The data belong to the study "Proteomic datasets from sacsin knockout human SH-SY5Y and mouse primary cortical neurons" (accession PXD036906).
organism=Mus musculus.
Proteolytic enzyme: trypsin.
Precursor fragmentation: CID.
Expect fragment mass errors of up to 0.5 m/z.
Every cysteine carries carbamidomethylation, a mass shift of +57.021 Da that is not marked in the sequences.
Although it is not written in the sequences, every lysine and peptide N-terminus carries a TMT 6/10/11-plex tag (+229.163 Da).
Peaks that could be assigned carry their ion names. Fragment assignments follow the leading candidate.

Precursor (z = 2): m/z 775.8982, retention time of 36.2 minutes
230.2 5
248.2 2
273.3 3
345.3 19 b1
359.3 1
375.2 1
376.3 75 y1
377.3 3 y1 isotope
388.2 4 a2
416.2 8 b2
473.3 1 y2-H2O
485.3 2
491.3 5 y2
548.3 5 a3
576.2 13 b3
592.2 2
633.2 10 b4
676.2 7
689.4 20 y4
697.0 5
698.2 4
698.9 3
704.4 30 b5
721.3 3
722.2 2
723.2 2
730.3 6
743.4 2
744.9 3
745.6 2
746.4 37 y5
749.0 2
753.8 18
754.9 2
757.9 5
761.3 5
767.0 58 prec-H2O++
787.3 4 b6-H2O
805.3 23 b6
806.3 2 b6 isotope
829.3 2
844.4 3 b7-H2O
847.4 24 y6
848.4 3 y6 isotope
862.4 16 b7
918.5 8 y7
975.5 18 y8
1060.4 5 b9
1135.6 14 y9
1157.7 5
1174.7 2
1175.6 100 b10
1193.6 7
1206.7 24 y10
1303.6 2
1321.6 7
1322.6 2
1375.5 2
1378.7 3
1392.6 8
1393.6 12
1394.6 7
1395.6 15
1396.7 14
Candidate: DACGATGPTDK
ID confidence: 99%
Could also be: none close
Formula: C58[13C]8H109N15[15N]2O23S
Theoretical neutral mass: 1549.7812 Da
Explained intensity: 75%
Bond coverage: 9 of 10
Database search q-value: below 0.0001
Protein match: PRKCA-binding protein (Pick1, Q62083)
Position in protein: 399-409
Observed mass: 1549.782 Da